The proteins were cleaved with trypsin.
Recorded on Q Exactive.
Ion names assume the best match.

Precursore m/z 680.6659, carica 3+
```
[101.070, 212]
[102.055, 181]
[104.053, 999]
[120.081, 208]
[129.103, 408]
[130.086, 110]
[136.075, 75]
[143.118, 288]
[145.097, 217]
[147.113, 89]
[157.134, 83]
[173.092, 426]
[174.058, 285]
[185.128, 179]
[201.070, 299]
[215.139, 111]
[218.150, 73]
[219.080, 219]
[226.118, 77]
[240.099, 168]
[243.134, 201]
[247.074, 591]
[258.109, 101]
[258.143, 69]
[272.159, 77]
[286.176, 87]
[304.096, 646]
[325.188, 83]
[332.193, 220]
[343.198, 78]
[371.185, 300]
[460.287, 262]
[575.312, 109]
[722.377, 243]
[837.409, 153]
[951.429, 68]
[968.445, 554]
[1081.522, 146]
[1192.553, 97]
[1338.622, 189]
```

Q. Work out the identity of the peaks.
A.
| m/z | ion |
|---|---|
| 147.113 | y1 +K |
| 218.150 | y2 +A |
| 332.193 | y3 +N |
| 460.287 | y4 +K |
| 575.312 | y5 +D |
| 722.377 | y6 +F |
| 837.409 | y7 +D |
| 968.445 | y8 +M |
| 1081.522 | y9 +I |
| 1338.622 | y11 +EQ |
| 247.074 | b2 +MD |
| 304.096 | b3 +G |
| 129.103 | y1-H2O |
| 130.086 | y1-NH3 |
| 951.429 | y8-NH3 |
| 1192.553 | y10-NH3 |
| 219.080 | a2 |
| 145.097 | int(TA-CO) |
| 157.134 | int(AL-CO) |
| 173.092 | int(TA) |
| 185.128 | int(AL) |
| 215.139 | int(IT) |
| 240.099 | int(EQ-H2O) |
| 243.134 | int(LE) |
| 258.109 | int(EQ) |
| 272.159 | int(GIT) |
| 286.176 | int(ITA) |
| 343.198 | int(GITA) |
| 101.070 | imm(Q) |
| 102.055 | imm(E) |
| 104.053 | imm(M) |
| 120.081 | imm(F) |

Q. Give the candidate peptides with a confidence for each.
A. MDGITALEQIMDFDKNAK
Estimated confidence: very strong, 99%

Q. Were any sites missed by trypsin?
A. 1 left uncut: after K15.

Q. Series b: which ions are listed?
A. b2 and b3.